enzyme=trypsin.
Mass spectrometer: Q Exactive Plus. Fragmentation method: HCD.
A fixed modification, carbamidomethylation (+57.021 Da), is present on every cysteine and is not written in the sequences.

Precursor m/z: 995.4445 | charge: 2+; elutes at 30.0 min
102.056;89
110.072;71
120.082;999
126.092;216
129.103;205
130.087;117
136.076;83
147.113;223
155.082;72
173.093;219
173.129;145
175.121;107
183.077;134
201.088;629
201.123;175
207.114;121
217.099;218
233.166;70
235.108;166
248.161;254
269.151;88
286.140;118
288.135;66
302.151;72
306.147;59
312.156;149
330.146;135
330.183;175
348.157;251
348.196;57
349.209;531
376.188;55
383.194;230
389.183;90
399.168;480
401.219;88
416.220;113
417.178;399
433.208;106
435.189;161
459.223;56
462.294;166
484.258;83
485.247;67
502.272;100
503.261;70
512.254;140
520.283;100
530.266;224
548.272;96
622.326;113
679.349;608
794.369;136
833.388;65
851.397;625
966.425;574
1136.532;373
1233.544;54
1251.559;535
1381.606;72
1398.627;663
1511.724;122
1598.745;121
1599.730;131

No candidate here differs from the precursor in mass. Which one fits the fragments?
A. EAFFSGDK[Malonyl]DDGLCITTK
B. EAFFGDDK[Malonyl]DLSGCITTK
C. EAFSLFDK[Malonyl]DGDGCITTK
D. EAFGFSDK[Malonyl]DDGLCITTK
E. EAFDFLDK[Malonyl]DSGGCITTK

Select C (EAFSLFDK[Malonyl]DGDGCITTK). The counts of b and y ions that match are 7 for A, 8 for B, 13 for C, 7 for D and 8 for E.

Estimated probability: 99%
Assignments:
- imm F, 120.082
- b2, 201.088
- y8, 851.397
- y6, 679.349
- y9, 966.425
- y3, 349.209
- b4-H2O, 417.178
- y2, 248.161
- b3, 348.157
- b5-H2O, 530.266
- y1, 147.113
- a2, 173.093
- internal-FS-H2O, 217.099
- y1-H2O, 129.103
- internal-FSL-H2O, 330.183
- internal-SL, 201.123
- y4, 462.294
- internal-FS, 235.108
- b4, 435.189
- internal-SL-CO, 173.129
- y7, 794.369
- b3-H2O, 330.146
- b2-H2O, 183.077
- internal-FS-CO, 207.114
- y1-NH3, 130.087
- y5, 622.326
- a5, 520.283
- b5, 548.272
- a1, 102.056
- internal-AFS-H2O, 288.135
- y8-H2O, 833.388
- internal-AFS, 306.147
- internal-FSL, 348.196
- internal-LFD, 376.188